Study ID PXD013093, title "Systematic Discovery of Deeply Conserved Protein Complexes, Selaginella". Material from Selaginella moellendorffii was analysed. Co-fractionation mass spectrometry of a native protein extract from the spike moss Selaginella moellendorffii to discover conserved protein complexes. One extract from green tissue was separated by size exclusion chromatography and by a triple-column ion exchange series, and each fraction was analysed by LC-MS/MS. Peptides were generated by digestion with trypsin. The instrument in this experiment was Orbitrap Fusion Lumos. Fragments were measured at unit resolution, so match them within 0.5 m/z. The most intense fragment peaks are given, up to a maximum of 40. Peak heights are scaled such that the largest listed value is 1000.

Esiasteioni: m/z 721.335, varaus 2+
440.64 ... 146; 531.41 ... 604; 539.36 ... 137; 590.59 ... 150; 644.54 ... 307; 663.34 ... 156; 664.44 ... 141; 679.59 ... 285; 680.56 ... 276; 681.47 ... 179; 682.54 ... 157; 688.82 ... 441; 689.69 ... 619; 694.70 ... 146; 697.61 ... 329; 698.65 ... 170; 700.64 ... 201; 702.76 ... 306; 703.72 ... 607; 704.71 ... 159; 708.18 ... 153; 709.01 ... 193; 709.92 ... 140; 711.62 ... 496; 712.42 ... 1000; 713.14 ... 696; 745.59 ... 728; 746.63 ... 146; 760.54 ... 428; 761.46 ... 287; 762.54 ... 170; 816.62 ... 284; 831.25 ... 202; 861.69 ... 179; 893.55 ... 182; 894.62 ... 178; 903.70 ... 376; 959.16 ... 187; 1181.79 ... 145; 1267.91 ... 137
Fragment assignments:
y4+ 531.41
y5+ 644.54
y6+ 745.59
y7+ 816.62
y8+ 903.70
y10++ 590.59
b4+ 539.36
b8-H2O+ 893.55
p-H2O++ 712.42
y6+ isotope 746.63
Proposed sequence: FDEM[+15.9949]SATIDQIR (almost certain, 99%)
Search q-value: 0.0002
Order not shown by the fragments: F1-D2, E3-M4, D9-R12